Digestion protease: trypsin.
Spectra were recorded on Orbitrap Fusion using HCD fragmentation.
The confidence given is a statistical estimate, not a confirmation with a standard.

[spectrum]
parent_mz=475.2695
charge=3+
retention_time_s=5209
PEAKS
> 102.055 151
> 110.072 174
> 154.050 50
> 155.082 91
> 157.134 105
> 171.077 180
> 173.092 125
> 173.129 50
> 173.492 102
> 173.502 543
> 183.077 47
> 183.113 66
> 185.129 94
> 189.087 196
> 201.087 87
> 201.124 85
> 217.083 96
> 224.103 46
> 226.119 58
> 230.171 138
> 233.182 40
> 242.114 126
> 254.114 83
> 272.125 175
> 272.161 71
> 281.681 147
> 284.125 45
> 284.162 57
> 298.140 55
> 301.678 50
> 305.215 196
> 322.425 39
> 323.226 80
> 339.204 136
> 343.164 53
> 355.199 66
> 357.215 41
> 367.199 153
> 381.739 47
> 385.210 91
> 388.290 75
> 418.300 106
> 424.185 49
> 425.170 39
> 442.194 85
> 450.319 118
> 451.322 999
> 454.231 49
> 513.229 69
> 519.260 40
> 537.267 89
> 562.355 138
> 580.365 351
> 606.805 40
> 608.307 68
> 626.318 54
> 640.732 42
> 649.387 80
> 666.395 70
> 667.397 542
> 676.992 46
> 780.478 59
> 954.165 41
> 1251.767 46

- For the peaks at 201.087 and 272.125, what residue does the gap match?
  The peaks are 71.038 apart, matching alanine (A) with residue mass 71.037.

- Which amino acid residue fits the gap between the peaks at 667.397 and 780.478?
  The observed gap, 113.081, agrees with the residue mass of leucine or isoleucine (L/I), 113.084.

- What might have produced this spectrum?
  {"EAALSTALSEK(tmtpro)": "very strong, 99%"}

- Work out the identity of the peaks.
  a1: 102.055
int. AL-CO: 157.134
int. ST-H2O: 171.077
a2: 173.092
int. LS-CO: 173.129
b2-H2O: 183.077
int. LS-H2O: 183.113
int. AL: 185.129
int. ST: 189.087
b2: 201.087
int. LS: 201.124
int. SE: 217.083
b3-H2O: 254.114
b3: 272.125
int. ALS: 272.161
y2-H2O++: 281.681
tag ion: 305.215
a4: 357.215
b4-H2O: 367.199
y4-H2O++: 381.739
b4: 385.210
y1: 451.322
b5-H2O: 454.231
y2-H2O: 562.355
y2: 580.365
b7-H2O: 626.318
y3-H2O: 649.387
y3: 667.397
y4: 780.478

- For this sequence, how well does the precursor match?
  Theoretical m/z 475.2703; mass error -1.7 ppm.

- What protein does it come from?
  Prelamin-A/C (Lmna, P48678), residues 145 to 155.